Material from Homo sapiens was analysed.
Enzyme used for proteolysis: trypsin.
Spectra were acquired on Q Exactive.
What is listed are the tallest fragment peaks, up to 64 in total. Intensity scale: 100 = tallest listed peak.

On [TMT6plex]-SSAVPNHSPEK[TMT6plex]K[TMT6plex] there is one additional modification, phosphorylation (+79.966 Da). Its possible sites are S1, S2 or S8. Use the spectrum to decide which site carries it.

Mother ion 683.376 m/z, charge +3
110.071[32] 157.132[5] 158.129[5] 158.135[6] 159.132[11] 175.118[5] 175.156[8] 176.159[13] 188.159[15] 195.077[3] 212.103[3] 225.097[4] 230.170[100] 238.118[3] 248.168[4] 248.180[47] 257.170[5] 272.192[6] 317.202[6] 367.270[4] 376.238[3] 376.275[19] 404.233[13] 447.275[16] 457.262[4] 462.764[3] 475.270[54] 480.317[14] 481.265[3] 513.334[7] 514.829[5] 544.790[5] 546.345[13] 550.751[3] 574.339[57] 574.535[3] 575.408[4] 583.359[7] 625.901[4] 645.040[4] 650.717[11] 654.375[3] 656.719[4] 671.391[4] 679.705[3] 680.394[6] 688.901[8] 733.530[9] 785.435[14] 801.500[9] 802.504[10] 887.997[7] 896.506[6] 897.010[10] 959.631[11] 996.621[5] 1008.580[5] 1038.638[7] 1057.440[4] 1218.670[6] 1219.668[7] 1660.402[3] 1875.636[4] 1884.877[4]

S8, not S2, is consistent with b(3) at 475.270, b(4) at 574.339 and b(6) at 785.435. S8, not S1, is consistent with b(3) at 475.270, b(4) at 574.339 and b(6) at 785.435. The peptide is [TMT6plex]-SSAVPNHS[Phospho]PEK[TMT6plex]K[TMT6plex]; the site is S8.

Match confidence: firm
Peaks accounted for: imm(H) (110.071) | internal PN (212.103) | tag ion (230.170) | b(1) (317.202) | y(2)(2+) (367.270) | a(2) (376.238) | y(1) (376.275) | b(2) (404.233) | a(3) (447.275) | b(3)-H2O (457.262) | b(3) (475.270) | y(4)(2+) (480.317) | y(5)-H3PO4(2+) (514.829) | b(9)-H3PO4(2+) (544.790) | a(4) (546.345) | b(4) (574.339) | y(6)-H3PO4(2+) (583.359) | prec-H3PO4(3+) (650.717) | b(5) (671.391) | y(8)-H3PO4(2+) (688.901) | y(2) (733.530) | b(6) (785.435) | y(4) (959.631)